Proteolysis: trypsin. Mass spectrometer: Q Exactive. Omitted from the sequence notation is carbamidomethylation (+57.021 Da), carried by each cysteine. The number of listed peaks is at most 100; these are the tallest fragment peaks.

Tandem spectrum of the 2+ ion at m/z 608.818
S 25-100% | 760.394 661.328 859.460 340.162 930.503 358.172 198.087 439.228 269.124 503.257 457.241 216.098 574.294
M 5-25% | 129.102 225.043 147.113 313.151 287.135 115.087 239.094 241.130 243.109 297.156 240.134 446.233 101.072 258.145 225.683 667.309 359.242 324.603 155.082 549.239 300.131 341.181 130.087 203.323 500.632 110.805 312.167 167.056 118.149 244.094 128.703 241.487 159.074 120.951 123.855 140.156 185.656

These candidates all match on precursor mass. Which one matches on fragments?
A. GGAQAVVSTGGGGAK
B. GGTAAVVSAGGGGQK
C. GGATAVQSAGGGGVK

Option B. Count of matched b and y ions: 2 for A, 12 for B and 7 for C.

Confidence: 99%
Labelled peaks: y9 760.394, y8 661.328, y10 859.460, b5-H2O 340.162, y11 930.503, b5 358.172, b3-H2O 198.087, b6-H2O 439.228, b4-H2O 269.124, y6 503.257, b6 457.241, b3 216.098, y7 574.294, y1-H2O 129.102, y1 147.113, b4 287.135, internal GGQ 243.109, y5 446.233, Imm-Q 101.072, y2-NH3 258.145, internal GGGQ 300.131, y1-NH3 130.087